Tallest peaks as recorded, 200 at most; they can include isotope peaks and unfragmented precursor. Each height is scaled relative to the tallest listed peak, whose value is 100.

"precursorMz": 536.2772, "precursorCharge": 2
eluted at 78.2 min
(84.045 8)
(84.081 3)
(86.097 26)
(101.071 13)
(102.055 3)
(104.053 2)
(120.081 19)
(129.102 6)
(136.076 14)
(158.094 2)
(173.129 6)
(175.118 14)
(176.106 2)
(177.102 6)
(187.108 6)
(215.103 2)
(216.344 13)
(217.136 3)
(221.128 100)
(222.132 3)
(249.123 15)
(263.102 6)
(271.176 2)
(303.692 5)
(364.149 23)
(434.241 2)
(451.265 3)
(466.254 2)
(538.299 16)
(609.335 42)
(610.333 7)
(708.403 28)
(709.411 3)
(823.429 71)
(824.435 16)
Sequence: TFDVASYLR
Est. probability: 99%
Molecular formula: C49H74N12O15
Theoretical neutral mass: 1070.5397 Da
Precursor mass error: +0.2 ppm
Explained intensity: 85%
Organism: Streptococcus mutans
Observed mass: 1070.540 Da
Fragment ions: 221.128 [a2], 823.429 [y7], 609.335 [y5], 708.403 [y6], 86.097 [imm L/I], 364.149 [b3], 120.081 [imm F], 824.435 [y7 M+1], 538.299 [y4], 249.123 [b2], 136.076 [imm Y], 175.118 [y1], 610.333 [y5 M+1], 187.108 [DV-CO internal], 263.102 [FD internal], 222.132 [a2 M+1], 451.265 [y3], 709.411 [y6 M+1], 158.094 [y1-NH3], 271.176 [y2-NH3], 434.241 [y3-NH3], 215.103 [DV internal]

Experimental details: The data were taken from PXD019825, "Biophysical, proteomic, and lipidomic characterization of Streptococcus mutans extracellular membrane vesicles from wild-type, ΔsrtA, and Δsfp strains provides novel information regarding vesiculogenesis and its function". Organism: Streptococcus mutans serotype C. Recorded for this sample: material: cytoplasmic membrane; medium: Terleckyj defined medium; genotype: sfp deletion. Peptides were produced with trypsin as the protease. The instrument was Q Exactive HF.